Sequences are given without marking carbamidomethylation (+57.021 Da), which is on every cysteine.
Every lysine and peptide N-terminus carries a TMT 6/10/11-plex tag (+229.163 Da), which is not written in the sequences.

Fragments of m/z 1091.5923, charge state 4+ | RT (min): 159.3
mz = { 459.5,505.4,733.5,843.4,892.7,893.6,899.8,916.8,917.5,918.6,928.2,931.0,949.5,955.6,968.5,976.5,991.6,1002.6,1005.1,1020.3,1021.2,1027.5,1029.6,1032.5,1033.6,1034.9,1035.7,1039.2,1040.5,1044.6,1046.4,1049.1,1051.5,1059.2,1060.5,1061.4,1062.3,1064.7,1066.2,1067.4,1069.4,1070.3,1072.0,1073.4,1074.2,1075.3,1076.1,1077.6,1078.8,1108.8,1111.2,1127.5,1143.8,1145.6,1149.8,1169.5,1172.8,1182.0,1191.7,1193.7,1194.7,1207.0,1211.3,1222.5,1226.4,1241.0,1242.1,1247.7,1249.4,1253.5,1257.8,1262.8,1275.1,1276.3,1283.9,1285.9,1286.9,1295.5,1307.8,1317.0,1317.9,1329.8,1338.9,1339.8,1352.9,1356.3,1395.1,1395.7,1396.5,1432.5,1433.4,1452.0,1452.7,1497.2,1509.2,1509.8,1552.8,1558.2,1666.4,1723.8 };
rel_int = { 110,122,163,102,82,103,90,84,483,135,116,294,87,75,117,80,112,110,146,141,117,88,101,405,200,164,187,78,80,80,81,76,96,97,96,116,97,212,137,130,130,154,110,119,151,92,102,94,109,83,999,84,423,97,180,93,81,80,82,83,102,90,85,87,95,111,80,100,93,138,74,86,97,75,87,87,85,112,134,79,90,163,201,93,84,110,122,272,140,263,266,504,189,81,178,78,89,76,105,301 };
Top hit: SLGNVIDPLDVIYGISLQ(+0.98)GLHNQLLNSNLDPSEVEK (prob. 75%); or other (prob. 25%)
Matched peaks:
505.4 y2
733.5 y4
917.5 y6
918.6 y6 isotope
1032.5 y7
1033.6 y7 isotope
1064.7 b18++
1145.6 y8
1149.8 b20++
1352.9 b11
1395.7 b24++
1452.0 b25++
1552.8 b27++
1666.4 b29++
1723.8 b30++

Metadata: Source species: Homo sapiens. The digest was prepared with trypsin. Fragment spectra were generated by CID and measured on Orbitrap Fusion Lumos. Fragment tolerance: 0.5 m/z.